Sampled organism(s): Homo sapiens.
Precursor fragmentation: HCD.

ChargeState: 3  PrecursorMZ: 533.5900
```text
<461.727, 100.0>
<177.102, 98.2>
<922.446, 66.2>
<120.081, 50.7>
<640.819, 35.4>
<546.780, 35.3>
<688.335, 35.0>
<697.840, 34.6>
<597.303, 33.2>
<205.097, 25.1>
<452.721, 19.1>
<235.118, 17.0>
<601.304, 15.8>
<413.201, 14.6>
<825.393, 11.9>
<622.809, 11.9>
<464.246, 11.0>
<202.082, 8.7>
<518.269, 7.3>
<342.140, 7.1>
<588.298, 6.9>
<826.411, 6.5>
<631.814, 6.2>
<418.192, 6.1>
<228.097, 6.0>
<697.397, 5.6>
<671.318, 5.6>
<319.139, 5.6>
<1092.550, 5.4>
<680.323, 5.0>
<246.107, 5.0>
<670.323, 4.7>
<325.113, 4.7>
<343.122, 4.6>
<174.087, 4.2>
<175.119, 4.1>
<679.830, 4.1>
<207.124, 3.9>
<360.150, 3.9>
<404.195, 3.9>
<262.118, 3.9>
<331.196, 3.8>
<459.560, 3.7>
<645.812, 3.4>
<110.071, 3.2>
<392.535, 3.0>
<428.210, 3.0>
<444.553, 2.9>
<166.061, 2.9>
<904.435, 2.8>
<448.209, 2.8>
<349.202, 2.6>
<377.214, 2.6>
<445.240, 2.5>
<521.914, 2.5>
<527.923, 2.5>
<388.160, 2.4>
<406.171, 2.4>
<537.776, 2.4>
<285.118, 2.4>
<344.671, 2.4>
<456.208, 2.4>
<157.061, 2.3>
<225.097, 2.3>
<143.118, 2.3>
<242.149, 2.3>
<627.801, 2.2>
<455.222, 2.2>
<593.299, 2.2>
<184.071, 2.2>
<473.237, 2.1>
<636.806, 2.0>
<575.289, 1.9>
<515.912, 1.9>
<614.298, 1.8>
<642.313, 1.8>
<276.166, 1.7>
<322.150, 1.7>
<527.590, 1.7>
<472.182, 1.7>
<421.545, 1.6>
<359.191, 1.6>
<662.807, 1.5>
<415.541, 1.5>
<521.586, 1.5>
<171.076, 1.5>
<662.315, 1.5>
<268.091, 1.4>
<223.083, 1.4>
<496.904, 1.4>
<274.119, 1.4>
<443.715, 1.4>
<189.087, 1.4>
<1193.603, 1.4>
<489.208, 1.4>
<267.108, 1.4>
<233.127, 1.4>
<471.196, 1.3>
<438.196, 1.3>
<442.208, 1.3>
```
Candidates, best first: {"GFNSTGLPHSHSTTR": "90%"}
Mods: none | Elemental formula: C67H103N23O23 | Theoretical neutral mass: 1597.7597 Da | Error: -7.2 ppm | Explained intensity: 83% | Bond coverage: 13 of 14 | Source protein: Neuroligin-3 (NLGN3, Q9NZ94) | Precursor neutral mass: 1597.748 Da | Residues whose order the peaks leave open: G1-F2
Interpreted peaks: 175.119 = y1, 276.166 = y2, 377.214 = y3, 464.246 = y4, 601.304 = y5, 688.335 = y6, 344.671 = y6++, 825.393 = y7, 413.201 = y7++, 922.446 = y8, 461.727 = y8++, 518.269 = y9++, 1092.550 = y10, 546.780 = y10++, 1193.603 = y11, 597.303 = y11++, 640.819 = y12++, 697.840 = y13++, 205.097 = b2, 319.139 = b3, 406.171 = b4, 670.323 = y6-H2O, 404.195 = y7-H2O++, 904.435 = y8-H2O, 452.721 = y8-H2O++, 537.776 = y10-H2O++, 588.298 = y11-H2O++, 631.814 = y12-H2O++, 388.160 = b4-H2O, 489.208 = b5-H2O, 177.102 = a2, 527.590 = prec-H2O+++, 171.076 = int ST-H2O, 174.087 = int NS-CO, 184.071 = int NS-H2O, 189.087 = int ST, 202.082 = int NS, 207.124 = int PH-CO, 225.097 = int HS, 228.097 = int STG-H2O, 235.118 = int PH, 246.107 = int STG, 262.118 = int FN, 322.150 = int PHS, 359.191 = int STGL, 360.150 = int NSTG, 110.071 = immonium H, 120.081 = immonium F, 527.923 = prec-H2O+++ isotope